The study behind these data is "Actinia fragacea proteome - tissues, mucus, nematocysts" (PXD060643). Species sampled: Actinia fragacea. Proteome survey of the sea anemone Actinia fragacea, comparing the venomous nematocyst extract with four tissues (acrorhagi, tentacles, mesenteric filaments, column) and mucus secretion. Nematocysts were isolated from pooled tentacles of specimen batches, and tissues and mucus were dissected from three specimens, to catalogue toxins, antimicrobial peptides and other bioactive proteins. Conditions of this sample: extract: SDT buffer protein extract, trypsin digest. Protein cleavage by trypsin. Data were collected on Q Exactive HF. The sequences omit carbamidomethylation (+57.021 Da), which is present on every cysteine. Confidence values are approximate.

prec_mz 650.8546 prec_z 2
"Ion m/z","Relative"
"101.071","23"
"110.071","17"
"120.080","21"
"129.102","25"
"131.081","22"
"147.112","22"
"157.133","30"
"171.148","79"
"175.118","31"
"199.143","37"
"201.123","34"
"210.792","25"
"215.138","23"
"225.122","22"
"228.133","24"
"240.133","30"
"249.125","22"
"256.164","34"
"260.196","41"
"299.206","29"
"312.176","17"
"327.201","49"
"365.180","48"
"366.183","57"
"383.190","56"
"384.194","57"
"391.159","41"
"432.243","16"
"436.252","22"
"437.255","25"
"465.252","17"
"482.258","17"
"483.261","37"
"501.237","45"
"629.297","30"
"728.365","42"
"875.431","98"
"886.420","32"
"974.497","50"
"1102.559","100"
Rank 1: VVGAVFVQPNDR
Certainty: 0.99
Precursor error: +0.9 ppm | Matched intensity: 48% | Bonds covered: 8 of 11 | Residues the ladder does not order: P9-D11
Fragment assignments: {"175.118": "y1", "501.237": "y4", "629.297": "y5", "728.365": "y6", "875.431": "y7", "974.497": "y8", "1102.559": "y10", "199.143": "b2", "256.164": "b3", "327.201": "b4", "171.148": "a2", "299.206": "a4", "228.133": "int. VQ", "101.071": "Imm-Q", "120.080": "Imm-F"}